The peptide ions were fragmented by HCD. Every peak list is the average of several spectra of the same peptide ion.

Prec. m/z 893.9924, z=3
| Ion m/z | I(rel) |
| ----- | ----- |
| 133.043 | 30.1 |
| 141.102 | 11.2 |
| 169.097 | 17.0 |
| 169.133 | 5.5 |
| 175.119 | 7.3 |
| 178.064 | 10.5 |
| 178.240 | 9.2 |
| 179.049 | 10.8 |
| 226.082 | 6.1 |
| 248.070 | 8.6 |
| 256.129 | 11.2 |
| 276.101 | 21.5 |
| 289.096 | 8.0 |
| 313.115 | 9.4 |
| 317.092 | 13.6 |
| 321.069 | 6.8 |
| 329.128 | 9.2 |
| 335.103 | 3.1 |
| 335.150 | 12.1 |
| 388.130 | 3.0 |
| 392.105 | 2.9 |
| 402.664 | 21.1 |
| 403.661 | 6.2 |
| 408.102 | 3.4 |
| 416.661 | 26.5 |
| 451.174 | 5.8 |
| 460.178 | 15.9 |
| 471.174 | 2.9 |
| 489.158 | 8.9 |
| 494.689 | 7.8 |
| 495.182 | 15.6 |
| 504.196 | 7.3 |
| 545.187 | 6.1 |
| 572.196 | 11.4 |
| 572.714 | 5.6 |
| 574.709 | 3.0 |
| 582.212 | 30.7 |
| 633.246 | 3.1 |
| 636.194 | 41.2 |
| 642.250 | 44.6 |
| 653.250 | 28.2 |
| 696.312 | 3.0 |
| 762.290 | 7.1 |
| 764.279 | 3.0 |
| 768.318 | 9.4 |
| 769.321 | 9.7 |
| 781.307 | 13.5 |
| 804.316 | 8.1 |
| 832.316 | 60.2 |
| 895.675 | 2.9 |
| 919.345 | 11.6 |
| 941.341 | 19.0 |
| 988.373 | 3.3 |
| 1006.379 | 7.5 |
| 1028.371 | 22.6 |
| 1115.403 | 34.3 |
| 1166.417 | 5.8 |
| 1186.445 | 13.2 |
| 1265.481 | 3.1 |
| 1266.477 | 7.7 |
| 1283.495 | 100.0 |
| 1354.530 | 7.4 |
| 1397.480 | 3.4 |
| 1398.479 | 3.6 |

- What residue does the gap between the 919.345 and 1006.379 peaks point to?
  It works out to 87.034, which fits serine (S) (residue mass 87.032).

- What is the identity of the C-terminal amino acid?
  R, that is, arginine.

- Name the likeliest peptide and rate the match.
  PAC[Carbamidomethyl]C[Carbamidomethyl]M[Oxidation]PVSSC[Carbamidomethyl]C[Carbamidomethyl]APASSC[Carbamidomethyl]QASC[Carbamidomethyl]C[Carbamidomethyl]R, confident

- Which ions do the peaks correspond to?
  133.043: imm C(cam), 141.102: a2, 169.097: b2, 175.119: y1, 248.070: int(SC[Carbamidomethyl]), 256.129: int(PAS), 289.096: int(C[Carbamidomethyl]Q), 317.092: int(SSC[Carbamidomethyl]-18), 321.069: int(C[Carbamidomethyl]C[Carbamidomethyl]), 329.128: b3, 335.103: int(SSC[Carbamidomethyl]), 335.150: y2, 392.105: int(AC[Carbamidomethyl]C[Carbamidomethyl]), 408.102: int(SC[Carbamidomethyl]C[Carbamidomethyl]), 471.174: y7(2+), 489.158: b4, 495.182: y3, 504.196: int(C[Carbamidomethyl]M[Oxidation]PV), 572.196: b5-64, 582.212: y4, 633.246: y11-18(2+), 636.194: b5, 642.250: y11(2+), 653.250: y5, 764.279: y6-17, 768.318: b7-64, 781.307: y6, 804.316: a7, 832.316: b7, 919.345: b8, 941.341: y7, 988.373: b9-18, 1006.379: b9, 1028.371: y8, 1115.403: y9, 1166.417: b10, 1186.445: y10, 1265.481: y11-18, 1266.477: y11-17, 1283.495: y11, 1354.530: y12, 1397.480: b12, 1398.479: b12 isotope